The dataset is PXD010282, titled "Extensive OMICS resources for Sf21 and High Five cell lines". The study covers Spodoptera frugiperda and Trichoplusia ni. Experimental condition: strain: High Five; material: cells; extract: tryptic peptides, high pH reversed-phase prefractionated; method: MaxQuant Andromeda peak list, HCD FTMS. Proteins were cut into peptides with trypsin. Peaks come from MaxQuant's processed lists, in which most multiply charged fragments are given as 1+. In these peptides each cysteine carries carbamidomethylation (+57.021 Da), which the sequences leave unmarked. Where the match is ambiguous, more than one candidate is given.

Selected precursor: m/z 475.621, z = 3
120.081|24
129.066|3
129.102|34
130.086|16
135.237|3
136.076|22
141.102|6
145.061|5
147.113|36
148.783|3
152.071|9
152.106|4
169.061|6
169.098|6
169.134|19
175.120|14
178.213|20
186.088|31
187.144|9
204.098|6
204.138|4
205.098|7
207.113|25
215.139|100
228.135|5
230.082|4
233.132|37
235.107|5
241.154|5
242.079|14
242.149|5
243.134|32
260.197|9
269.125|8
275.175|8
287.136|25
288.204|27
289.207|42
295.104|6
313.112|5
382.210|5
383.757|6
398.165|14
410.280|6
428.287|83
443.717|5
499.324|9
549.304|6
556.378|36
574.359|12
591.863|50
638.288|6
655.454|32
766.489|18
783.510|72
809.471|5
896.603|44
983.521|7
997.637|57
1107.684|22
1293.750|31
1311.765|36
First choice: LEGQTLQVKPALK (99%)
Modifications: none; Chemical formula: C64H113N17O19; Calculated mass: 1423.8399 Da; Explained intensity: 63%; Protein: RNA-binding protein 28 (LOC113500134, A0A7E5W7H9); Organism: Trichoplusia ni; Observed mass: 1423.841 Da; Order taken from the database: G3-Q4, T5-L6, P10-A11
Peak labels: 215.139 = a2, 428.287 = y4, 783.510 = y7, 997.637 = y9, 591.863 = y11++, 147.113 = y1, 1311.765 = y12, 556.378 = y5, 129.102 = y1-H2O, 243.134 = b2, 655.454 = y6, 1293.750 = y12-H2O, 186.088 = int(GQ), 287.136 = int(GQT), 1107.684 = y10-H2O, 766.489 = y7-NH3, 130.086 = y1-NH3, 499.324 = y9++, 260.197 = y2, 269.125 = int(GQT-H2O), 410.280 = y4-H2O, 169.098 = int(PA), 141.102 = int(PA-CO), 242.149 = int(LQ), 228.135 = int(QV)